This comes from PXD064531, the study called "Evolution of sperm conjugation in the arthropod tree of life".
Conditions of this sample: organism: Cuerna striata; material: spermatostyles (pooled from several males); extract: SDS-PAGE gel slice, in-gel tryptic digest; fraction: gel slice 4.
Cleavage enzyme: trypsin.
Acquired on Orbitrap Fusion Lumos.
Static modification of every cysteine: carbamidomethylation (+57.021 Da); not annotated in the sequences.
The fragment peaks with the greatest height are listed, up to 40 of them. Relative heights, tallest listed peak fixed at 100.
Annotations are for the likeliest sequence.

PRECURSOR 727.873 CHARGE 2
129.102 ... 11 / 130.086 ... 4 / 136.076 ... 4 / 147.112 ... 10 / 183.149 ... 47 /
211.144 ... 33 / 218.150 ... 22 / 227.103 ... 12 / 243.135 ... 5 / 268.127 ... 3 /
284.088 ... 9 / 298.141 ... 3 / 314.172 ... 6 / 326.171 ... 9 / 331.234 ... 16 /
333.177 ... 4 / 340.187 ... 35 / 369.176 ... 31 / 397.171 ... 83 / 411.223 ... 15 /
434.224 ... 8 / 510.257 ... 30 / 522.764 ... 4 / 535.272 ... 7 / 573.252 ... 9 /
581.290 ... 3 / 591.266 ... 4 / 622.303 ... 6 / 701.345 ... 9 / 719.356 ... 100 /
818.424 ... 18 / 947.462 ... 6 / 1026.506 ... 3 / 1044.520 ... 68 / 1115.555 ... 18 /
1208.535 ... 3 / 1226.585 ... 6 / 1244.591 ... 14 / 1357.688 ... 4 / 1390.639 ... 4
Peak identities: 147.11: y1 +K, 333.18: y3 +GE, 434.22: y4 +T, 535.27: y5 +T, 622.30: y6 +S, 719.36: y7 +P, 818.42: y8 +V, 947.46: y9 +E, 1044.52: y10 +P, 522.76: y10²⁺, 1115.56: y11 +A, 1244.59: y12 +E, 1357.69: y13 +L, 211.14: b2 +PL, 340.19: b3 +E, 411.22: b4 +A, 129.10: y1-H2O, 130.09: y1-NH3, 701.35: y7-H2O, 1026.51: y10-H2O, 1226.59: y12-H2O, 183.15: a2, 227.10: int PE, 243.14: int LE, 298.14: int EAP, 314.17: int LEA, 326.17: int PEV, 510.26: int PEVPS, 573.25: int PSTTGE
Sequences that fit: {"PLEAPEVPSTTGEK": 0.99}
Calculated mass: 1453.7300 Da; Matched intensity: 74%; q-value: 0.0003; Protein match: Uncharacterized protein (g.10036, A0A1B6GUL6); Protein positions: 220-233; Observed mass: 1453.731 Da